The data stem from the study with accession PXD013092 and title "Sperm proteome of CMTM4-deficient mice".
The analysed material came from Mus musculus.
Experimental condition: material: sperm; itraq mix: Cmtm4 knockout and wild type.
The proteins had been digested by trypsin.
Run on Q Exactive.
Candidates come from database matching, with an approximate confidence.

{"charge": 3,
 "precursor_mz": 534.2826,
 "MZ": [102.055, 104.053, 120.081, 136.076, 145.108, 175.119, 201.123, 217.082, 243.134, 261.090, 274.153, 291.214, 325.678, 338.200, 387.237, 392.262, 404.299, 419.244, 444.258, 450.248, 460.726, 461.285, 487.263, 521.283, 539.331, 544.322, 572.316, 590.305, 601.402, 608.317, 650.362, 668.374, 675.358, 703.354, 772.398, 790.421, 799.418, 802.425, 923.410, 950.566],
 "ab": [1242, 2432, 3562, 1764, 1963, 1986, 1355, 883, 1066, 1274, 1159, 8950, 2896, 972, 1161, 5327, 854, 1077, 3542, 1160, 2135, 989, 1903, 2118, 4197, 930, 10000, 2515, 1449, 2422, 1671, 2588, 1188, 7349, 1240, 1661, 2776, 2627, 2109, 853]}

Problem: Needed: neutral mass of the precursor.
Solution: Computed: 1599.826 Da. Method: (m/z − 1.00728) × 3.

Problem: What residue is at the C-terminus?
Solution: Lysine [K].

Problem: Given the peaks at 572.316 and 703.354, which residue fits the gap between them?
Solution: Difference 131.038, in line with methionine (M) (residue mass 131.040).

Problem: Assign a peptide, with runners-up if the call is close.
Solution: (itraq4)-LADQMVMEFTK(itraq4), 99%

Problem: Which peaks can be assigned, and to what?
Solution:
102.055: imm(E)
104.053: imm(M)
120.081: imm(F)
145.108: intact tag
261.090: int ME
291.214: y1
392.262: y2
444.258: b3
539.331: y3
544.322: a4
572.316: b4
650.362: y4-H2O
668.374: y4
675.358: a5
703.354: b5
799.418: y5
802.425: b6

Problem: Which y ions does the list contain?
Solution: y1, y2, y3, y4 and y5.

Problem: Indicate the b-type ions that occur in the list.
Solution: b3, b4, b5 and b6.

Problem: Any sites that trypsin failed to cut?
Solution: The peptide contains none.